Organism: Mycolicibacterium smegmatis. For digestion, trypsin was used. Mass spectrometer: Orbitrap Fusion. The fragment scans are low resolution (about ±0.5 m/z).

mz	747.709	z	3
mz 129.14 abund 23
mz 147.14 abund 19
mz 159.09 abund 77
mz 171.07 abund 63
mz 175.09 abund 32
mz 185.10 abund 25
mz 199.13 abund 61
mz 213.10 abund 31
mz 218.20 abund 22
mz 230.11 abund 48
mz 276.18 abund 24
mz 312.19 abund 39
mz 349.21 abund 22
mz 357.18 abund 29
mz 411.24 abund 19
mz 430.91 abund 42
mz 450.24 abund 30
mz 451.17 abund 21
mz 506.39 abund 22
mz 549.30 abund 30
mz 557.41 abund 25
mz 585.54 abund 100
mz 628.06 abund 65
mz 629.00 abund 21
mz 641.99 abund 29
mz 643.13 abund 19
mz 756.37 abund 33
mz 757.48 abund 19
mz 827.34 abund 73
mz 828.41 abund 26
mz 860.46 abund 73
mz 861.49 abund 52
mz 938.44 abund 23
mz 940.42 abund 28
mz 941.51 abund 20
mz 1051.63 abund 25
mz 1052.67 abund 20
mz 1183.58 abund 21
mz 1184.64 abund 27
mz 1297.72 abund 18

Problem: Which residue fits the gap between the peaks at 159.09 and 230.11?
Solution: Between the peaks lies a gap of 71.02, matching alanine (A), for which the residue mass is 71.04.

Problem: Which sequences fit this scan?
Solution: TGAFFAHQHDGIVPDVVTMAK
ID confidence: 99%

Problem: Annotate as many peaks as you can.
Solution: b11++ at 585.54, b2+ at 159.09, y8+ at 860.46, b3+ at 230.11, b8++ or y8++ at 430.91, y3++ at 175.09, y4+ at 450.24, y5+ at 549.30, b12++ at 641.99, b18-NH3++ or b18-H2O++ at 938.44, y1-H2O+ at 129.14, y3+ at 349.21, y2+ at 218.20, y1+ at 147.14

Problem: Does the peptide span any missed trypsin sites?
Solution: None present.